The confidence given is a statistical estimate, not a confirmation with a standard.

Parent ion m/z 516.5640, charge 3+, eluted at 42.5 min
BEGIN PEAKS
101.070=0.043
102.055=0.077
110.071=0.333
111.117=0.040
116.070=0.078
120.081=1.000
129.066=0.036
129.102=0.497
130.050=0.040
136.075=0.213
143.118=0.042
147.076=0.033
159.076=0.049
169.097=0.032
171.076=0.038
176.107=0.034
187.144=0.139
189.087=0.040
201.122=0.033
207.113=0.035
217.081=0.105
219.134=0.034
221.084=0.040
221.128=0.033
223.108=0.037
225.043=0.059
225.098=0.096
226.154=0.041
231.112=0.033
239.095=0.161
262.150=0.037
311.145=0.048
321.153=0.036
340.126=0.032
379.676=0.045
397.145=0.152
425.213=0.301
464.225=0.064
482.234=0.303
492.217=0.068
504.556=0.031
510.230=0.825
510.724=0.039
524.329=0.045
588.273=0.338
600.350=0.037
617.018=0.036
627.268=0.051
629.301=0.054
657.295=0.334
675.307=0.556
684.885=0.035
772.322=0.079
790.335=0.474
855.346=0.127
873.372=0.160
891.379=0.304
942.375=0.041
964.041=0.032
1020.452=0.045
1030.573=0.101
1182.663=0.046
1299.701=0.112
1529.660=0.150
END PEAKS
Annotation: 425.213: y3, 588.273: y4, 675.307: y5, 790.335: y6, 891.379: y7, 225.098: b2, 340.126: b3, 397.145: b4, 510.230: b5, 657.295: b6, 379.676: b7++, 873.372: b8, 321.153: y2-NH3, 772.322: y6-H2O, 510.724: y8-H2O++, 492.217: b5-H2O, 482.234: a5, 629.301: a6, 189.087: internal TD-CO, 217.081: internal TD, 110.071: immonium H, 120.081: immonium F, 136.075: immonium Y
Sequence: HSDGIFTDSYSRY
Confidence: 99%
Modifications: none
Monoisotopic mass: 1546.6688 Da
Precursor error: +0.9 ppm
Bonds covered: 9 of 12
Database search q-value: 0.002

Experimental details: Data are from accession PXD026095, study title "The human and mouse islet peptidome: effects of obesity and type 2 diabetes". The study's record names Homo sapiens and Mus musculus. Enzyme: none (no digestion step). Instrument = Q Exactive.